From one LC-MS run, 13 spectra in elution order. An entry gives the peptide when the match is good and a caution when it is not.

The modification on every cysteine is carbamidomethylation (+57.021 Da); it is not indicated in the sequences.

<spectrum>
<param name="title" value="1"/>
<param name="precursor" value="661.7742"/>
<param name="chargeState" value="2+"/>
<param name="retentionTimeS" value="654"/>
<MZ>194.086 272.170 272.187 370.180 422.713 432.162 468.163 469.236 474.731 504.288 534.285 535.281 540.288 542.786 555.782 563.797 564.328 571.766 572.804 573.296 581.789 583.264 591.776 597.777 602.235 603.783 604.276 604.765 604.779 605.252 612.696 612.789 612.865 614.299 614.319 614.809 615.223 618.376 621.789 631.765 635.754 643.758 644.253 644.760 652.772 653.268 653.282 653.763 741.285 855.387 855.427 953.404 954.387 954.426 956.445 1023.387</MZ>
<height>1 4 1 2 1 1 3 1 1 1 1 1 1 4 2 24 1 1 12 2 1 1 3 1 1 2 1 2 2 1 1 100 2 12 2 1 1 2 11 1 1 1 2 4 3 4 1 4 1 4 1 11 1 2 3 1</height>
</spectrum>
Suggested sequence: SRGS[Phospho]PRYS[Phospho]PR [0.35]; S[Phospho]RGSPRYS[Phospho]PR [0.25]; SRGS[Phospho]PRY[Phospho]SPR [0.25]; S[Phospho]RGSPRY[Phospho]SPR [0.05]
Measured neutral mass: 1321.534 Da
Identified fragments under the best match: y2+ = 272.170, y4+ = 602.235, y6+ = 855.387, b4+ = 468.163, b4-H3PO4+ = 370.180, b8-H3PO4+ = 953.404, precursor-H3PO4++ = 612.789, precursor-H2O++ = 652.772, precursor-NH3++ = 653.268

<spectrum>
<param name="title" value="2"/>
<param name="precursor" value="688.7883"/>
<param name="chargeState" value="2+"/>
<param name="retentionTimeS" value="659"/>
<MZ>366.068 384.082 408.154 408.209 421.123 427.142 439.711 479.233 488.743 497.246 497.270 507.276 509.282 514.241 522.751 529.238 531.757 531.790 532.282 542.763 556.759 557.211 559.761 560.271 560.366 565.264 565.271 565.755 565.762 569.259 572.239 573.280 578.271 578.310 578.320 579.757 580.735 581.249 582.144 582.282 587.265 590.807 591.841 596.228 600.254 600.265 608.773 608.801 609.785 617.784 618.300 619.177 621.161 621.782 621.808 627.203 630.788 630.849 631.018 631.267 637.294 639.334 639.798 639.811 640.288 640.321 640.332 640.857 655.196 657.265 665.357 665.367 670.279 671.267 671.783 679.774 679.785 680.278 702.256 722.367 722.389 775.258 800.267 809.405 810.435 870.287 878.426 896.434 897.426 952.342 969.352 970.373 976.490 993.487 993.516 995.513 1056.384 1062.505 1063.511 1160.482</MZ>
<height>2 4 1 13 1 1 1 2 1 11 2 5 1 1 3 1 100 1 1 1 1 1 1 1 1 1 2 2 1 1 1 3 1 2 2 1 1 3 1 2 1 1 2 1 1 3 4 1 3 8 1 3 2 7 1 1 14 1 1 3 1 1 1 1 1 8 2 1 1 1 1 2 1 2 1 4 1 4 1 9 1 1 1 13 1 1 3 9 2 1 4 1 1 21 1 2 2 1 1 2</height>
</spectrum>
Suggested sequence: DTS[Phospho]PSSGSAVSSSK [0.90]
Modified residues: phosphorylation on S3
Molecular formula: C50H86N15O28P
Error: +8.4 ppm
Bonds covered: 11 of 13
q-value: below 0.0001
Measured neutral mass: 1375.562 Da
Order taken from the database: S12-K14
Identified fragments: y4+ = 408.209, y5+ = 507.276, y6+ = 578.310, y7+ = 665.357, y8+ = 722.367, y9+ = 809.405, y10+ = 896.434, y11+ = 993.487, y11++ = 497.246, y12+ = 1160.482, y12++ = 580.735, y13++ = 631.267, b3+ = 384.082, b6+ = 655.196, b9+ = 870.287, b10+ = 969.352, b11+ = 1056.384, y10-H2O+ = 878.426, y10-H2O++ = 439.711, y12-H3PO4+ = 1062.505, y12-H3PO4++ = 531.757, y12-NH3++ = 572.239, y13-H3PO4++ = 582.282, b3-H2O+ = 366.068, b6-H3PO4+ = 557.211, a6+ = 627.203, precursor-H3PO4++ = 639.798, precursor-H2O++ = 679.774, precursor-NH3++ = 680.278, y12-H3PO4+ M+1 = 1063.511

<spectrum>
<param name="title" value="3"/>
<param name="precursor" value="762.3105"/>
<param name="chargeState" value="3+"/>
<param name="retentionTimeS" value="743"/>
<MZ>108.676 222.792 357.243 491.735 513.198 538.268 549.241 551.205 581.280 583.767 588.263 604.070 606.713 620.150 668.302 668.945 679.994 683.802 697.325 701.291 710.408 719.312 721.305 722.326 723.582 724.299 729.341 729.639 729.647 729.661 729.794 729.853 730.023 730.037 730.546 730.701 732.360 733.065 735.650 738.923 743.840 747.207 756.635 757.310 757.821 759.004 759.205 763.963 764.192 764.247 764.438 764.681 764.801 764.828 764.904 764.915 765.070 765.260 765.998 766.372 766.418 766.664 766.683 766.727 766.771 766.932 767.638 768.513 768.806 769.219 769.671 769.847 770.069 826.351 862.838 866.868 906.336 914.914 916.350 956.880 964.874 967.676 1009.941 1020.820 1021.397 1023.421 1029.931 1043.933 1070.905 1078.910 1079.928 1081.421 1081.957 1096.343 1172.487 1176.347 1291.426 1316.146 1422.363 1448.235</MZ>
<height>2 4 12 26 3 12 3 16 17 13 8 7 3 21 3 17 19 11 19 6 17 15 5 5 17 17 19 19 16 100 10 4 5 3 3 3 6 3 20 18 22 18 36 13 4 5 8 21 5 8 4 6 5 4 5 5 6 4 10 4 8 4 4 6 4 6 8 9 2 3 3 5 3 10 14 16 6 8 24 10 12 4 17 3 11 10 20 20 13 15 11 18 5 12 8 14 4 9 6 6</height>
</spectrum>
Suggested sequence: KDETSSSSEANS[Phospho]RCQT[Phospho]PIK [0.30]; KDETSS[Phospho]SSEANSRCQT[Phospho]PIK [0.20]; KDETSSSS[Phospho]EANSRCQT[Phospho]PIK [0.20]; KDETSSS[Phospho]SEANSRCQT[Phospho]PIK [0.15]
Measured neutral mass: 2283.910 Da
Identified fragments under the best match: y3+ = 357.243, y4+ = 538.268, y6+ = 826.351, y7++ = 491.735, y14++ = 862.838, y16++ = 956.880, y17++ = 1021.397, y18++ = 1078.910, y18-H3PO4++ = 1029.931, precursor-H3PO4+++ = 729.647, precursor-NH3+++ = 756.635

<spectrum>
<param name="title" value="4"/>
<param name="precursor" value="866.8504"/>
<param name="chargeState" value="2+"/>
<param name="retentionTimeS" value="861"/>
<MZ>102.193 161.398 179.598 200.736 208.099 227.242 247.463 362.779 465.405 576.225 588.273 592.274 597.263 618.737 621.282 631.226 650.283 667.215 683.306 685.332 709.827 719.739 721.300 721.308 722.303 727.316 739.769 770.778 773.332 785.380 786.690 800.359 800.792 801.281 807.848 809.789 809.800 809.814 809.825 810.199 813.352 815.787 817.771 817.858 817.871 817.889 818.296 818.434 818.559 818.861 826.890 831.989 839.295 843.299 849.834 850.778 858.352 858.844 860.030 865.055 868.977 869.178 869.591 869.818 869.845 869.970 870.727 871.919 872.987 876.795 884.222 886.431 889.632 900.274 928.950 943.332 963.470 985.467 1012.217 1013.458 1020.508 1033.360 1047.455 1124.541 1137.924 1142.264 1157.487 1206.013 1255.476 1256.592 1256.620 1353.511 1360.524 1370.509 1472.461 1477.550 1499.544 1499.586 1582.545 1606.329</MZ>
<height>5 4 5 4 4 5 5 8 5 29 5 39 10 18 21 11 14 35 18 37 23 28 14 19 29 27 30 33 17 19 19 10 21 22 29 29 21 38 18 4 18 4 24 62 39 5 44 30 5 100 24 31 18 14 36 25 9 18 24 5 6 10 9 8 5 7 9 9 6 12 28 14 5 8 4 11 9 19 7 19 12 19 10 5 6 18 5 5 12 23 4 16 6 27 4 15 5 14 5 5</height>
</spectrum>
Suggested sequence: SERTES[Phospho]LEAGDDESK [0.50]; S[Phospho]ERTESLEAGDDESK [0.30]; SERT[Phospho]ESLEAGDDESK [0.10]
Measured neutral mass: 1731.686 Da
Identified fragments under the best match: y7+ = 721.300, y12+ = 1360.524, b11+ = 1255.476, b12+ = 1370.509, b13+ = 1499.544, y5-NH3+ = 576.225, y13-NH3+ = 1499.586, y13-H3PO4++ = 709.827, b7-H3PO4+ = 785.380, b9-H3PO4+ = 985.467, b11-H3PO4+ = 1157.487, precursor-H3PO4++ = 817.858, precursor-NH3++ = 858.352

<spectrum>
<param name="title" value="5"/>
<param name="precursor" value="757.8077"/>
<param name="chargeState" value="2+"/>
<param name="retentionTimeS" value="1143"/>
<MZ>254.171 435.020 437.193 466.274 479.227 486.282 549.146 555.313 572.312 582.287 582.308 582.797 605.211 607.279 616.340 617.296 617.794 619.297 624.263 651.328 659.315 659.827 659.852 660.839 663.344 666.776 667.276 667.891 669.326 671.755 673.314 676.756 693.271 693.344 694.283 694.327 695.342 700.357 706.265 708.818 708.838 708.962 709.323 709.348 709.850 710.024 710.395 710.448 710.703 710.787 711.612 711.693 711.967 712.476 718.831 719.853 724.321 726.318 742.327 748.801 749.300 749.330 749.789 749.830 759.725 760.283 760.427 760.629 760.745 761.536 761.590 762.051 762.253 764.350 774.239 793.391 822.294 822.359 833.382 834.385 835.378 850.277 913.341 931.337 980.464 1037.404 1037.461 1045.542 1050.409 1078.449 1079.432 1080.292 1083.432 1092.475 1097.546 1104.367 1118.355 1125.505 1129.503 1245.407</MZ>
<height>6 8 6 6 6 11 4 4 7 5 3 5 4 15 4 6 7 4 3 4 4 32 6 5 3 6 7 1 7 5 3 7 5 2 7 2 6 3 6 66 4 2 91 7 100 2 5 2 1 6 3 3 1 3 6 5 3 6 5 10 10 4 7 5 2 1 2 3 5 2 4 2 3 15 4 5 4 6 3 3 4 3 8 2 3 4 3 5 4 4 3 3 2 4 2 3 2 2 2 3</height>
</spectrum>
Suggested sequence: LRS[Phospho]FS[Phospho]ASQSTDR [0.85]
Modified residues: phosphorylation on S3 and phosphorylation on S5
Molecular formula: C55H93N19O27P2
Error: +3.0 ppm
Bonds covered: 6 of 11
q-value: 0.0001
Measured neutral mass: 1513.601 Da
Order taken from the database: L1-R2, S7-Q8, S9-R12
Identified fragments: y7+ = 764.350, y8+ = 931.337, y10+ = 1245.407, b3+ = 437.193, b6+ = 822.294, b8+ = 1037.404, y8-H3PO4+ = 833.382, y8-H2O+ = 913.341, b4-H3PO4+ = 486.282, b6-H3PO4+ = 724.321, precursor-H3PO4++ = 708.818, precursor-H2O++ = 748.801, precursor-NH3++ = 749.300, precursor-H3PO4++ M+1 = 709.323

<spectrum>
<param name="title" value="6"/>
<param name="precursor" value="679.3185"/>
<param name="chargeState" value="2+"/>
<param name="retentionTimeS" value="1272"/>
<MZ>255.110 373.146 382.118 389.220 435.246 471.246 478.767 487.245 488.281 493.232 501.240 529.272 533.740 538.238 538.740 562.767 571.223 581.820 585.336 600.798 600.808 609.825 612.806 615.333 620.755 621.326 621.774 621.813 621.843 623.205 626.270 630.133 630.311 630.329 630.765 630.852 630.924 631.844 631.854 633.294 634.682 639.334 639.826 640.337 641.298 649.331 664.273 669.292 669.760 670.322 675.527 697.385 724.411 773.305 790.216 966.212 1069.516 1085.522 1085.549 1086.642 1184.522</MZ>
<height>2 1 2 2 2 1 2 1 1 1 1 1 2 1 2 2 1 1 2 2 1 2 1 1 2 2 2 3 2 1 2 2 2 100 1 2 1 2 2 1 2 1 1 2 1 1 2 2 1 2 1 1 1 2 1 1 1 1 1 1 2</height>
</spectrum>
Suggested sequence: S[Phospho]FSSQRPVVDR [0.70]; SFS[Phospho]SQRPVVDR [0.25]
Measured neutral mass: 1356.622 Da
Identified fragments under the best match: y3+ = 389.220, y4+ = 488.281, y5+ = 585.336, y7++ = 435.246, y8++ = 478.767, b6+ = 773.305, y6-NH3+ = 724.411, b10-H3PO4+ = 1085.549, precursor-H3PO4++ = 630.329, precursor-H2O++ = 670.322

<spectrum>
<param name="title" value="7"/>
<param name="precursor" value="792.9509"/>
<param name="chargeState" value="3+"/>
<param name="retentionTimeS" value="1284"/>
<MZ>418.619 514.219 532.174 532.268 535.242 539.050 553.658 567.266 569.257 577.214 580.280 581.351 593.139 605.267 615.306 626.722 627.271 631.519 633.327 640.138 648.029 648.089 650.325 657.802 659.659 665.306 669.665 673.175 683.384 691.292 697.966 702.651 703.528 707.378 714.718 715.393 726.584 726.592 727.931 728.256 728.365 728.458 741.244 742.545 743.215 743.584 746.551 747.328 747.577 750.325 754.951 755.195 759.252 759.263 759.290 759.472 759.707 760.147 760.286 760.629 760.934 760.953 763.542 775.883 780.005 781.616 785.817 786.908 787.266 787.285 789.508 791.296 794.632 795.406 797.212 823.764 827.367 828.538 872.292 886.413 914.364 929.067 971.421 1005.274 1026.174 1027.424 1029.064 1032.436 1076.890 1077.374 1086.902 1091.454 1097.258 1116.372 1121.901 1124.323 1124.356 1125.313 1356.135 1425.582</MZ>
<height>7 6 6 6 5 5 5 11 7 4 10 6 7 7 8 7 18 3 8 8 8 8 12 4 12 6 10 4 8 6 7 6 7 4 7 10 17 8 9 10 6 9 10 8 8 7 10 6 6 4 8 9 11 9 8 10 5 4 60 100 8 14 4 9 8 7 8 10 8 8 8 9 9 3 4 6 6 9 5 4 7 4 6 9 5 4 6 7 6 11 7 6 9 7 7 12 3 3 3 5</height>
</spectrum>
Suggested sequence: HSCS[Phospho]PMGDGDPEAMEES[Phospho]PRK [0.65]; HS[Phospho]CSPMGDGDPEAMEES[Phospho]PRK [0.20]
Measured neutral mass: 2375.831 Da
Identified fragments under the best match: y4+ = 567.266, y8+ = 1027.424, y8++ = 514.219, y10++ = 627.271, y12+ = 1425.582, y18++ = 1076.890, b10+ = 1124.323, y14-H3PO4++ = 750.325, b10-H2O++ = 553.658, b12-H3PO4++ = 626.722, precursor-H3PO4+++ = 760.286, precursor-NH3+++ = 787.266

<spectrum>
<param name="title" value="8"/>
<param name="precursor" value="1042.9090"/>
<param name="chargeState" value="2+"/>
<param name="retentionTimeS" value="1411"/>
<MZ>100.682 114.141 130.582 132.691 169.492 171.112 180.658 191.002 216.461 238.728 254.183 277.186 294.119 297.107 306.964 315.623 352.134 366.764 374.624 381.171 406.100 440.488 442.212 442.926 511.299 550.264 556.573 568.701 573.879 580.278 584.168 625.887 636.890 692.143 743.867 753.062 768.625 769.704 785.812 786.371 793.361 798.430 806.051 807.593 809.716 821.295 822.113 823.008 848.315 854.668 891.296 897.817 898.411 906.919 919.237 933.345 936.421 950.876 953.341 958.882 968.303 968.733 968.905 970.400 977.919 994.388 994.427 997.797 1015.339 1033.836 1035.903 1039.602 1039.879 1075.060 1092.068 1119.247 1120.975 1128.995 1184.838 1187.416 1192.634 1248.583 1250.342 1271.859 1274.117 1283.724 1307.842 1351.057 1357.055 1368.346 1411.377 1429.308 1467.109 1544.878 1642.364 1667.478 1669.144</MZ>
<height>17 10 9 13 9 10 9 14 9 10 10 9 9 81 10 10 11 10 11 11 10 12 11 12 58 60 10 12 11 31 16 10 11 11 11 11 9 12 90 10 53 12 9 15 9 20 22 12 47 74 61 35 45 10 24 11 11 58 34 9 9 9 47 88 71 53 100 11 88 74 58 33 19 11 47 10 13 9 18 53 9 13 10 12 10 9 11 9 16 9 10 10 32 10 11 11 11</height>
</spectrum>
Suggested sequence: LATMYSSGSPEGGSDSSES[Phospho]R [0.20]; LATMYSSGSPEGGSDSS[Phospho]ESR [0.20]; LATMYSSGSPEGGSDS[Phospho]SESR [0.15]; LATMYSSGSPEGGS[Phospho]DSSESR [0.05]
Measured neutral mass: 2083.803 Da
Identified fragments under the best match: y11+ = 1187.416, b5+ = 580.278, b9+ = 898.411, y16-H3PO4++ = 785.812, b8-H2O+ = 793.361

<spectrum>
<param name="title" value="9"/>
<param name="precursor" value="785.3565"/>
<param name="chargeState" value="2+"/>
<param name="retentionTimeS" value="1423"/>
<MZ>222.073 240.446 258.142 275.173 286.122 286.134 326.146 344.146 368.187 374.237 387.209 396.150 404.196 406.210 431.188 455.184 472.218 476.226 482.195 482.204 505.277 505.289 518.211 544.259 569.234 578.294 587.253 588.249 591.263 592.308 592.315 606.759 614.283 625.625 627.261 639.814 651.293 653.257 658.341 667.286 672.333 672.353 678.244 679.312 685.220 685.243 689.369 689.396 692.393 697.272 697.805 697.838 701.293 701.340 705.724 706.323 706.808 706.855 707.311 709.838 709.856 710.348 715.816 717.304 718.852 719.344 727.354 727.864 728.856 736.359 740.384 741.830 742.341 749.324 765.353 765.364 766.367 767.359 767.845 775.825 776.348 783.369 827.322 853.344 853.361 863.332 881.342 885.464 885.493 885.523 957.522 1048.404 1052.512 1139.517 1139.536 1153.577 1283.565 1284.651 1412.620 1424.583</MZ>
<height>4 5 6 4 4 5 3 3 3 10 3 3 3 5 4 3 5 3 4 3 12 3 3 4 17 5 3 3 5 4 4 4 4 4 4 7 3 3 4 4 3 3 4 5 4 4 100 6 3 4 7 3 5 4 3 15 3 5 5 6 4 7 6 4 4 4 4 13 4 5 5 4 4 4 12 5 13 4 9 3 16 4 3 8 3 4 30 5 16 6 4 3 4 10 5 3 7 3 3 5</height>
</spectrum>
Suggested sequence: SAQGSSS[Phospho]PVPSMVQK [0.80]; SAQGSS[Phospho]SPVPSMVQK [0.20]
Measured neutral mass: 1568.698 Da
Identified fragments under the best match: y2+ = 275.173, y3+ = 374.237, y4+ = 505.277, y5+ = 592.315, y6+ = 689.369, y8+ = 885.493, y10+ = 1139.517, y12+ = 1283.565, y13++ = 706.323, y14++ = 741.830, b5+ = 431.188, b6+ = 518.211, b7+ = 685.220, b9+ = 881.342, y2-NH3+ = 258.142, y6-NH3+ = 672.333, y13-NH3++ = 697.805, b4-H2O+ = 326.146, b7-H3PO4+ = 587.253, b9-H3PO4+ = 783.369, b9-H2O+ = 863.332, b11-NH3+ = 1048.404, a9+ = 853.344, precursor-H3PO4++ = 736.359, precursor-H2O++ = 776.348

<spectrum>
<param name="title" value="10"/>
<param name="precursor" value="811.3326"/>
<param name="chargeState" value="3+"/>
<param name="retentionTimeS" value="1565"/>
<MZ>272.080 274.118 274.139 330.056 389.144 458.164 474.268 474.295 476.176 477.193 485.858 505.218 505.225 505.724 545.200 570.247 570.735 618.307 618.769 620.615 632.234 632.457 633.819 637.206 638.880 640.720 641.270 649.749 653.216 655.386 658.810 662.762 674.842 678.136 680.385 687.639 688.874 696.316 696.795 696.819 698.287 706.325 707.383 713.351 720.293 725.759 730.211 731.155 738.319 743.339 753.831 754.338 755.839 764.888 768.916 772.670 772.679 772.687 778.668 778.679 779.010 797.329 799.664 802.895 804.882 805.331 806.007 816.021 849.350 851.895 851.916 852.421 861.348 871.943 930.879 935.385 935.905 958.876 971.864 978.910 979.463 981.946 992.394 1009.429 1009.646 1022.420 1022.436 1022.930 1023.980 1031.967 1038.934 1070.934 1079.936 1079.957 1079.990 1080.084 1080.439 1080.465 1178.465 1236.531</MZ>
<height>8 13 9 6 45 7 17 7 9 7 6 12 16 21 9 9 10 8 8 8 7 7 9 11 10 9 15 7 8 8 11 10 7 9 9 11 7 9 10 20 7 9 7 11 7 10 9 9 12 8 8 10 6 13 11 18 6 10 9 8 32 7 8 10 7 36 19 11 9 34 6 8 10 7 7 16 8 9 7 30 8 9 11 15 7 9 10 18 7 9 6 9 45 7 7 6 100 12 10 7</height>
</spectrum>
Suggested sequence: SWDSSS[Phospho]PVDRPEPEAAS[Phospho]PTTR [0.98]
Modified residues: phosphorylation on S6 and phosphorylation on S17
Molecular formula: C95H148N28O43P2
Error: +1.2 ppm
Bonds covered: 10 of 20
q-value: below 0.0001
Measured neutral mass: 2430.976 Da
Order taken from the database: S1-W2, P7-V8, R10-E12, P13-A16, P18-R21
Identified fragments: y4+ = 474.268, y5+ = 641.270, y9+ = 1009.429, y9++ = 505.218, y12++ = 696.316, y13++ = 753.831, y15++ = 851.895, y16++ = 935.385, y17++ = 978.910, y18++ = 1022.420, y19++ = 1079.936, y19+++ = 720.293, b2+ = 274.118, b3+ = 389.144, b4+ = 476.176, b6+ = 730.211, y9-NH3+ = 992.394, y15-H3PO4++ = 802.895, y19-H2O++ = 1070.934, b4-H2O+ = 458.164, b5-H2O+ = 545.200, b6-H3PO4+ = 632.234, b17-H3PO4++ = 930.879, b20-H3PO4++ = 1080.439, precursor-H3PO4+++ = 778.668, precursor-H2O+++ = 805.331, y13++ M+1 = 754.338, y18++ M+1 = 1022.930

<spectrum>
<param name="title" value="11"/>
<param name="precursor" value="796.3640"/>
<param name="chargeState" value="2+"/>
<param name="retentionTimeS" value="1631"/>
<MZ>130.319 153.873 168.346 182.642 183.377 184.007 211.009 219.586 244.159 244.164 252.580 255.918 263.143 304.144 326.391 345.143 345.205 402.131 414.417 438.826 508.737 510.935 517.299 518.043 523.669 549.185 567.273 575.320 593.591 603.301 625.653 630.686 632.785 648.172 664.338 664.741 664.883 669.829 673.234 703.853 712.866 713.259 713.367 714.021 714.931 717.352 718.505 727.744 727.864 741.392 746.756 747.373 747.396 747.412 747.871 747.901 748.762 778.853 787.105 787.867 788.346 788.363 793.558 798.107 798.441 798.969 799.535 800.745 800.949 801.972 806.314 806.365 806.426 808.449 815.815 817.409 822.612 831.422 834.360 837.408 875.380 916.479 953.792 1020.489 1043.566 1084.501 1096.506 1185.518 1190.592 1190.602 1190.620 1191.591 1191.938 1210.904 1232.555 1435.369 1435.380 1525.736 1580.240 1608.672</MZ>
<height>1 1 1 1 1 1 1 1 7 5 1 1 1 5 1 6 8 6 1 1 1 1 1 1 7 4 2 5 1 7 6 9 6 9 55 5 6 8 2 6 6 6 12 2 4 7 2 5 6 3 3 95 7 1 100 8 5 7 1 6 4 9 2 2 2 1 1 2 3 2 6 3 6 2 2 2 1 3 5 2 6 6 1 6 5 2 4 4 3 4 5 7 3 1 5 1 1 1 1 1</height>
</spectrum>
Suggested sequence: S[Phospho]PHFQVVNEETPK [0.99]
Modified residues: phosphorylation on S1
Molecular formula: C67H103N18O25P
Error: +3.5 ppm
Bonds covered: 7 of 12
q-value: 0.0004
Measured neutral mass: 1590.713 Da
Order taken from the database: Q5-V7, E9-T11, P12-K13
Identified fragments: y2+ = 244.164, y5+ = 603.301, y6+ = 717.352, y10+ = 1190.602, y11++ = 664.338, y12++ = 712.866, b4+ = 549.185, b7+ = 875.380, y12-H2O++ = 703.853, b3-H3PO4+ = 304.144, b9-H3PO4+ = 1020.489, precursor-H3PO4++ = 747.373, precursor-H3PO4++ M+1 = 747.871

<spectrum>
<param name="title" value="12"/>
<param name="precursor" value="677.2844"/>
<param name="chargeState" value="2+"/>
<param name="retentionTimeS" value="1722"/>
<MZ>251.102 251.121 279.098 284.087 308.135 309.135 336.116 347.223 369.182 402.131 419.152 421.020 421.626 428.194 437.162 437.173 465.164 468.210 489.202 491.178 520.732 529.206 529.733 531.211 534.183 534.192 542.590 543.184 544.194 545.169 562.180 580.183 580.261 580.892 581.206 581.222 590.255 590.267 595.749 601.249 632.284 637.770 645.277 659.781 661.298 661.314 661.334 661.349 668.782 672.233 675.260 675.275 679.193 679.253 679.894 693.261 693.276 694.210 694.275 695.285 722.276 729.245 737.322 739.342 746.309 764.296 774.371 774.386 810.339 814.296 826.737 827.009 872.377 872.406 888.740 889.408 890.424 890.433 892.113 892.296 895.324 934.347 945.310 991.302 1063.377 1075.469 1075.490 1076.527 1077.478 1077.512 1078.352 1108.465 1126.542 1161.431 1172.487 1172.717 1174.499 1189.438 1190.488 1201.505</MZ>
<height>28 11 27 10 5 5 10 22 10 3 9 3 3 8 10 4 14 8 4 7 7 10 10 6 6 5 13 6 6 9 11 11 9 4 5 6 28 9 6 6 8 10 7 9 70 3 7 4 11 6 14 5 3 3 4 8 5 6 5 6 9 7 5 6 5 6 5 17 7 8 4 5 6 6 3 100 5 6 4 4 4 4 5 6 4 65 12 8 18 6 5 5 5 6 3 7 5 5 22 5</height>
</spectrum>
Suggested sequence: YDGEDLAY[Phospho]TVK [0.99]
Modified residues: phosphorylation on Y8
Molecular formula: C57H85N12O24P
Error: +0.4 ppm
Bonds covered: 8 of 10
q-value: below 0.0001
Measured neutral mass: 1352.554 Da
Order taken from the database: T9-K11
Identified fragments: y3+ = 347.223, y4+ = 590.255, y5+ = 661.298, y6+ = 774.386, y7+ = 889.408, y9+ = 1075.469, y10+ = 1190.488, y10++ = 595.749, b2+ = 279.098, b3+ = 336.116, b4+ = 465.164, b5+ = 580.183, b6+ = 693.276, b7+ = 764.296, y7-NH3+ = 872.377, y9-NH3++ = 529.733, y10-H2O+ = 1172.487, b5-H2O+ = 562.180, b6-H2O+ = 675.260, b7-H2O+ = 746.309, b10-H2O+ = 1189.438, a2+ = 251.102, a4+ = 437.162, precursor-NH3++ = 668.782, int. LAY[Phospho]T = 529.206, int. DLAY[Phospho] = 543.184

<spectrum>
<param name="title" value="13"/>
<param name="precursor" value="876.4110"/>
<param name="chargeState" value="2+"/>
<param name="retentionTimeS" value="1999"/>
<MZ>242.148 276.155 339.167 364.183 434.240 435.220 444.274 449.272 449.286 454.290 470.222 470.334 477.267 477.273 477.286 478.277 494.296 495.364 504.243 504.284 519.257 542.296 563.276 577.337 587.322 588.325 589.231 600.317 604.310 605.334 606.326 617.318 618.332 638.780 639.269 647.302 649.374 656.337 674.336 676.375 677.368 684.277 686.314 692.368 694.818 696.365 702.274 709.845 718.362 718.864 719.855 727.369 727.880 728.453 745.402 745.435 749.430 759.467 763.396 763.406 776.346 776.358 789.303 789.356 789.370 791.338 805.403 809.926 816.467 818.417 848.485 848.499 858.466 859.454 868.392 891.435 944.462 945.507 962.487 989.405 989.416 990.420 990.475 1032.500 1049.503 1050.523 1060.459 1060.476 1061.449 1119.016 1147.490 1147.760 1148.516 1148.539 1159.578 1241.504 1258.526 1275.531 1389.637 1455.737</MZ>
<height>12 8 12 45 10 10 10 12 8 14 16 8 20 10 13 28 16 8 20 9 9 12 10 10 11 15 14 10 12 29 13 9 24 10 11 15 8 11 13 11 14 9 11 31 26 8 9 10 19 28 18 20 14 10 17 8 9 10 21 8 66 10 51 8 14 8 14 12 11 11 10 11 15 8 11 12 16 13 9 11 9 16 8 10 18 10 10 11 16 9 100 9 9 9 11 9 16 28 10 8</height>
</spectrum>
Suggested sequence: TVYLQSALSSSTS[Phospho]AEK [0.50]; TVYLQSALSSS[Phospho]TSAEK [0.25]; TVYLQSALSSST[Phospho]SAEK [0.20]; TVYLQSALSS[Phospho]STSAEK [0.05]
Measured neutral mass: 1750.807 Da
Identified fragments under the best match: y2+ = 276.155, y6+ = 702.274, y7+ = 789.303, y9+ = 989.416, y10+ = 1060.459, y11+ = 1147.490, y12+ = 1275.531, y13++ = 694.818, y14++ = 776.346, b3+ = 364.183, b4+ = 477.273, b5+ = 605.334, b6+ = 692.368, b7+ = 763.396, y9-H3PO4+ = 891.435, y10-H3PO4+ = 962.487, y11-H3PO4+ = 1049.503, y12-NH3+ = 1258.526, y13-NH3++ = 686.314, y14-H3PO4++ = 727.369, b5-H2O+ = 587.322, b7-H2O+ = 745.402, b8-H2O+ = 858.466, b8-NH3+ = 859.454, b9-H2O+ = 945.507, a5+ = 577.337, int. VYLQ = 504.284

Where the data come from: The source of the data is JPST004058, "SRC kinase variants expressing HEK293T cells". Origin (species): Homo sapiens. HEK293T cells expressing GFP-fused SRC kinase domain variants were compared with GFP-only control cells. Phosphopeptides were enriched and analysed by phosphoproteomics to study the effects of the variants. Conditions of this sample: strain: HEK293T; material: cell lysate; extract: TiO2 phosphopeptide enrichment. The peptides result from digestion with trypsin.